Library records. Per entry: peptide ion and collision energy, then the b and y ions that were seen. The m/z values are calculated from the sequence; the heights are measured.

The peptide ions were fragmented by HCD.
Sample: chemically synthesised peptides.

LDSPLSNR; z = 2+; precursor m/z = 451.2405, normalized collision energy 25
175.119:2 y1+
229.118:71 b2+
245.143:2 y4++
289.162:5 y2+
293.669:66 y5++
316.150:22 b3+
337.185:75 y6++
376.194:34 y3+
413.203:1 b4+
489.278:40 y4+
526.287:1 b5+
586.331:97 y5+
673.363:100 y6+
788.390:50 y7+

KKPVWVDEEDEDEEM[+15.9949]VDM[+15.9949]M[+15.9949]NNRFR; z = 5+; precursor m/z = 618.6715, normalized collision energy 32
129.102:100 b2++
175.119:50 y1+
257.197:24 b2+
320.202:4 b5++
322.187:4 y2+
353.691:4 y5++
369.737:8 b6++
405.518:3 y9+++
427.250:7 b7++
453.318:16 b4+
454.530:4 y10+++
491.771:10 b8++
500.726:35 y7++
556.293:13 b9++
558.240:58 y8++
607.774:55 y9++
613.806:47 b10++
639.398:17 b5+
678.328:13 b11++
681.292:27 y10++
735.841:32 b12++
738.466:12 b6+
745.813:15 y11++
800.362:14 b13++
853.493:7 b7+
864.884:9 b14++

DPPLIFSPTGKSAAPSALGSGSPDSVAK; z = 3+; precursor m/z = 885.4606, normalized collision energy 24
147.113:4 y1+
213.087:18 b2+
218.150:9 y2+
310.140:18 b3+
317.218:2 y3+
404.250:7 y4+
423.224:40 b4+
509.264:3 y11++
536.308:49 b5+
544.783:2 y12++
577.316:1 b11++
616.330:14 y6+
620.832:2 b12++
636.825:81 y14++
656.351:4 b13++
672.344:12 y15++
683.376:33 b6+
691.869:29 b14++
703.362:8 y7+
740.396:4 b15++
751.378:2 y17++
760.384:29 y8+
770.408:26 b7+
783.912:5 b16++
815.426:41 y18++
819.430:26 b17++
843.936:3 y19++
847.416:52 y9+
867.461:9 b8+
875.972:32 b18++
904.437:100 y10+
942.987:32 y21++
947.999:7 b20++
968.509:3 b9+
986.503:29 y22++
1017.521:27 y11+
1020.026:3 b22++
1060.037:49 y23++
1068.552:3 b23++
1088.558:8 y12+
1116.579:23 y24++
1173.121:6 y25++
1175.590:8 y13+
1221.647:26 y26++
1254.635:2 b27++
1272.643:30 y14+
1311.694:6 b13+
1343.680:3 y15+
1382.731:33 b14+

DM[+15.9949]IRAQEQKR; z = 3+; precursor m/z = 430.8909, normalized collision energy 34
175.119:62 y1+
216.140:5 y3++
263.070:17 b2+
266.631:3 b4++
303.214:14 y2+
380.209:5 y6++
430.700:6 b7++
431.272:21 y3+
458.260:33 y7++
514.802:100 y8++
560.315:17 y4+
731.350:3 b6+
759.411:4 y6+